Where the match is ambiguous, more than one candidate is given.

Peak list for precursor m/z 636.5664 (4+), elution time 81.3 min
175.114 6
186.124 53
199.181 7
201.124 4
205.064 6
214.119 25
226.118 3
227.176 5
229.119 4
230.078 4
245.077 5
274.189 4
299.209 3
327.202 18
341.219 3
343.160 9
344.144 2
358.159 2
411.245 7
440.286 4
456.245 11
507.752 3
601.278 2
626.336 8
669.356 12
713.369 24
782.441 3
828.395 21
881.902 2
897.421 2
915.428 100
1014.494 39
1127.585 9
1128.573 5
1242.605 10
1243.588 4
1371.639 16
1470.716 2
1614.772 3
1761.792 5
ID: NVLLNDIM(ox)GSVEDLVSDSSQHVR (prob. 99%)
Mods: oxidation on M8 | Formula: C105H175N31O40S | Monoisotopic mass: 2542.2333 Da | Error: +1.2 ppm | Share of listed intensity explained: 95% | Bonds covered: 17 of 22 | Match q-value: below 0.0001 | From protein: Protein phosphatase PP2A regulatory subunit A (SMACR_01919, A0A8S8ZHQ9) | Residues: 319-341 | Precursor neutral mass: 2542.236 Da | Stretches of unproven order: N1-V2, N5-D6, G9-S10, S19-Q20, V22-R23
Interpreted peaks:
274.19,y2
411.25,y3
626.34,y5
713.37,y6
828.40,y7
915.43,y8
1014.49,y9
507.75,y9^2
1127.59,y10
1242.61,y11
1371.64,y12
1470.72,y13
1614.77,y15
1761.79,y16
214.12,b2
327.20,b3
440.29,b4
669.36,b6
782.44,b7
897.42,y8-H2O
186.12,a2
299.21,a3
199.18,int(LL-CO)
201.12,int(DI-CO)
205.06,int(M(ox)G)
227.18,int(LL)
229.12,int(DI)
230.08,int(ND)
245.08,int(ED)
341.22,int(LLN)
343.16,int(LND)
344.14,int(VED)
358.16,int(EDL)
456.25,int(LLND)

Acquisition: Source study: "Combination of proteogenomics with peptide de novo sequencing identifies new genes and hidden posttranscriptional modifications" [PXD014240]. Origin (species): Sordaria macrospora. Conditions of this sample: strain: R19027 (wild type); genotype: wild type; genome: PRJNA391581; material: mycelium; time: 7 days; medium: BMM liquid medium; method: trypsin digestion, pH 8. The digest was prepared with trypsin.